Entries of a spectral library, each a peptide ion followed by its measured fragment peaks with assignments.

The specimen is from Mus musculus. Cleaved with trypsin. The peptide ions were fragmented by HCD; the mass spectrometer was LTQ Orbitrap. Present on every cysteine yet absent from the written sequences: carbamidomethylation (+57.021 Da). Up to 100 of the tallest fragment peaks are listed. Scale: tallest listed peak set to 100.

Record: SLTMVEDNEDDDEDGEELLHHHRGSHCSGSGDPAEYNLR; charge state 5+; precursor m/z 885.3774
862.441 <100> [y7+]
173.129 <55> [a2+]
201.123 <32> [b2+]
284.160 <27> [b3-H2O+]
565.309 <26> [y4+]
302.171 <24> [b3+]
694.352 <23> [y5+]
205.101 <20> [TM-CO internal]
765.389 <18> [y6+]
233.095 <18> [TM internal]
157.097 <15>
1138.002 <12> [y20++ isotope]
1275.503 <12>
1068.972 <12> [y19++]
203.121 <11> [MV-CO internal]
175.119 <11> [y1+]
977.422 <11>
1000.441 <9> [y18++]
415.201 <9> [b4-H2O+]
939.428 <9> [y25+++ isotope]
1138.437 <9>
431.724 <9> [y7++]
1412.560 <8>
1137.504 <7> [y20++]
245.077 <7> [ED internal]
341.109 <7> [EDN-H2O internal]
227.066 <6> [ED-H2O internal]
342.093 <6>
136.076 <6> [immonium Y]
110.072 <6> [immonium H]
845.419 <6> [y7-NH3+]
339.203 <5>
229.118 <5> [VE internal]
977.774 <5>
932.412 <5> [y17++ isotope]
1214.982 <5>
1194.543 <5> [y21++ isotope]
402.245 <5> [y3+]
185.056 <5>
1265.575 <5> [y12+]
1034.937 <5>
1272.497 <5> [b22-NH3++]
939.098 <5> [y25+++]
1097.473 <4>
1099.452 <4>
298.140 <4> [PAE internal]
1060.465 <4> [y19-NH3++]
199.071 <4>
332.164 <4> [TMV internal]
230.077 <4> [DN internal]
433.210 <4> [b4+]
152.057 <4>
231.061 <4> [DD internal]
1178.545 <4> [y11+]
169.097 <4> [PA internal]
288.203 <4> [y2+]
931.914 <4> [y17++]
359.120 <4> [EDN internal]
217.082 <4> [ED-CO internal]
1425.608 <4> [y13+]
141.102 <4> [PA-CO internal]
231.116 <3> [MV internal]
992.435 <3>
1156.968 <3>
385.219 <3> [y3-NH3+]
1135.808 <3>
181.061 <3>
178.278 <3>
275.125 <3> [HH internal]
676.344 <3> [y5-H2O+]
1090.457 <3>
759.005 <3>
244.092 <3> [NE internal]
877.405 <3>
514.266 <3> [b5-H2O+]
1014.784 <3>
278.114 <3> [YN internal]
1194.047 <3> [y21++]
256.165 <3>
1525.646 <3>
1034.494 <3> [y9+]
324.083 <3>
1251.089 <3>
1148.463 <3>
431.139 <3> [EDGE internal]
457.120 <3>
316.114 <3> [GEE internal]
296.088 <3>
439.111 <3>
226.082 <3> [NE-H2O internal]
344.145 <3> [VED internal]
1408.645 <2>
1328.019 <2>
187.071 <2> [GE internal]
1130.129 <2>
706.783 <2>
271.176 <2> [y2-NH3+]
215.085 <2> [TM-H2O internal]
819.870 <2>
1020.451 <2> [y27+++]
ID confidence: 99%

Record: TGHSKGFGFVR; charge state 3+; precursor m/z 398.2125
110.071 <100> [immonium H]
120.081 <88> [immonium F]
478.277 <75> [y4+]
175.119 <71> [y1+]
136.076 <66>
129.102 <45>
682.366 <41> [y6+]
274.187 <31> [y2+]
195.087 <25> [GH internal]
897.493 <20> [y8+]
177.102 <19> [GF-CO internal]
265.147 <18>
421.256 <18> [y3+]
531.302 <17>
257.160 <16> [y2-NH3+]
460.266 <16> [y4-H2O+]
158.092 <15> [y1-NH3+]
310.159 <13>
648.339 <13>
345.522 <12> [y9+++]
167.093 <11> [GH-CO internal]
205.097 <11> [GF internal]
225.098 <11> [HS internal]
157.133 <11>
453.207 <11>
810.463 <11> [y7+]
293.658 <10>
159.091 <10>
625.344 <9> [y5+]
251.150 <9>
178.062 <9>
147.113 <9>
329.194 <8>
173.129 <8>
301.129 <8>
159.076 <8> [b2+]
131.082 <7> [a2+]
178.282 <7>
116.071 <7>
392.230 <7>
275.124 <7>
130.086 <7>
476.266 <7>
414.197 <7>
363.181 <7>
296.135 <7> [b3+]
400.230 <7>
438.187 <6>
223.155 <6>
112.087 <6> [immonium R-NH3]
255.145 <6>
115.087 <6>
534.230 <5>
335.178 <5>
129.055 <5>
232.140 <5>
216.134 <5> [SK internal]
449.250 <5> [y8++]
169.133 <5>
282.120 <5> [GHS internal]
290.146 <5>
420.177 <5>
471.712 <5>
215.139 <5>
287.150 <5>
119.049 <5>
219.149 <5>
647.335 <5>
272.171 <5>
668.361 <5>
364.864 <4>
233.165 <4>
377.723 <4>
352.851 <4>
234.098 <4>
258.145 <4>
150.066 <4>
142.097 <4>
256.143 <4>
166.061 <4>
636.294 <4>
278.124 <4> [b3-H2O+]
409.190 <4> [GFGF internal]
258.124 <4>
113.071 <4>
284.103 <4>
595.291 <4>
392.204 <4> [parent-H2O+++]
276.141 <4>
156.077 <4>
111.044 <4>
284.654 <4>
240.133 <4>
443.240 <4>
405.734 <4> [y7++]
197.128 <4>
471.267 <3>
322.169 <3>
417.016 <3>
248.160 <3>
ID confidence: 99%